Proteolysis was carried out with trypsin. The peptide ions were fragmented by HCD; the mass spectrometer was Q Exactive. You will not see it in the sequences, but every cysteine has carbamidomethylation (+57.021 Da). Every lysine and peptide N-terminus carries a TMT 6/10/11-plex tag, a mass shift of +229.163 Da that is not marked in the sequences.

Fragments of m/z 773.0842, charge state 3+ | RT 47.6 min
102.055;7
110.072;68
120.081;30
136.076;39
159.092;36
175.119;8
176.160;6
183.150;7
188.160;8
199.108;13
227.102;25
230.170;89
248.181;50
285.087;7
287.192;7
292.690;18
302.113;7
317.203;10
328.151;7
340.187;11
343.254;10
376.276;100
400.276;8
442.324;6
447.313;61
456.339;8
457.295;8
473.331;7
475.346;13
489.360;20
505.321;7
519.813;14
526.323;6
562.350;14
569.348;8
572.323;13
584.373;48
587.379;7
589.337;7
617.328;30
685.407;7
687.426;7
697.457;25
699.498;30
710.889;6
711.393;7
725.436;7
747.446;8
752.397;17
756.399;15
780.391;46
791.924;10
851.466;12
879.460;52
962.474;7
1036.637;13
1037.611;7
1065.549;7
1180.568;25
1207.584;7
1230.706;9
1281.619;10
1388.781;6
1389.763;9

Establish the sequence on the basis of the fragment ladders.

The precursor at m/z 773.0842, charge 3+, has a neutral mass of 2316.231 Da.

y ladder (C-terminus first), start = water + proton (19.018):
y1 376.276: +357.258 = K(+229.16)
y2 447.313: +71.037 = A
y3 584.373: +137.060 = H
y4 697.457: +113.084 = L/I
y? 1036.637: +339.180 = an unread stretch
From the last y ion to the intact peptide (MH+): 1280.60 = an unread stretch

The b ions, taken from the N-terminus, build up from a proton (1.007):
b1 287.192: +286.185 = G with the terminal +229.16
b2 400.276: +113.084 = L/I
b3 457.295: +57.019 = G
b4 617.328: +160.033 = C(+57.02)
b5 780.391: +163.063 = Y
b6 879.460: +99.069 = V
b7 1065.549: +186.089 = W
b8 1180.568: +115.019 = D
b9 1281.619: +101.051 = T

Putting the steps together: GLGCYVWDT<gap 339.180>LHAK. This is not a full sequence. I and L are not distinguished.

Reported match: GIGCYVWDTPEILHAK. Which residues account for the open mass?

Gap 339.180 -> PEI (339.179)
Peptide mass: 2316.234 Da (calculated).

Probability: 99%
Interpreted peaks:
ion	m/z
imm E	102.06
imm H	110.07
imm Y	136.08
imm W	159.09
internal TP	199.11
internal PE	227.10
tag ion	230.17
b1	287.19
y3 2+	292.69
internal WD	302.11
internal TPE	328.15
internal PEI	340.19
y1	376.28
b2	400.28
y2	447.31
b3	457.30
y8 2+	569.35
y3	584.37
a4	589.34
b4	617.33
y4	697.46
y10-H2O 2+	710.89
y10-H2O 2+ isotope	711.39
a5	752.40
b5	780.39
a6	851.47
b6	879.46
y7	1036.64
b7	1065.55
b8	1180.57
b9	1281.62